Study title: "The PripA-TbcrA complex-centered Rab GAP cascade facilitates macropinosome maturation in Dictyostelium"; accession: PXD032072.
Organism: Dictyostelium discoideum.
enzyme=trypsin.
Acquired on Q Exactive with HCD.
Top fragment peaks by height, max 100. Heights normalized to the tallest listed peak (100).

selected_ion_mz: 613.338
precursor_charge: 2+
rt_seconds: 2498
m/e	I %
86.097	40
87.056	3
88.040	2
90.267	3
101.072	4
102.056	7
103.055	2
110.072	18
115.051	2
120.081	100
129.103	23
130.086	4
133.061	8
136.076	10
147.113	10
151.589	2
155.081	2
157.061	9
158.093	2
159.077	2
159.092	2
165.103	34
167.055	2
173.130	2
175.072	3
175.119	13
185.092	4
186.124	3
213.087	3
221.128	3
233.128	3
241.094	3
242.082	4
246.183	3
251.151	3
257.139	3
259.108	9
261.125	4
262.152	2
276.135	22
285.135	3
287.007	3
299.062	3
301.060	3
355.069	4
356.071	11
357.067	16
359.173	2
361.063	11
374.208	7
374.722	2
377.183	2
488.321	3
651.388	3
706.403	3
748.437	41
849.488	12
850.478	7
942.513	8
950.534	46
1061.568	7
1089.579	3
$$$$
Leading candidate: FQTTPYIISR - 99%
Elemental formula: C57H88N14O16; Calculated mass: 1224.6503 Da; Matched intensity: 58%; From protein: Uncharacterized protein (DDB_G0270026, Q55CK0); Location: 107-116; Organism: Dictyostelium discoideum; Order not shown by the fragments: F1-Q2
What each peak is:
120.081 → imm(F)
950.534 → y8+
748.437 → y6+
86.097 → imm(L/I)
276.135 → b2+
175.119 → y1+
849.488 → y7+
136.076 → imm(Y)
259.108 → b2-NH3+
374.208 → int. PYI
1061.568 → y9-NH3+
101.072 → imm(Q)
261.125 → int. PY
488.321 → y4+
233.128 → int. PY-CO
651.388 → y5+
377.183 → b3+
262.152 → y2+
359.173 → b3-H2O+
374.722 → y6++
158.093 → y1-NH3+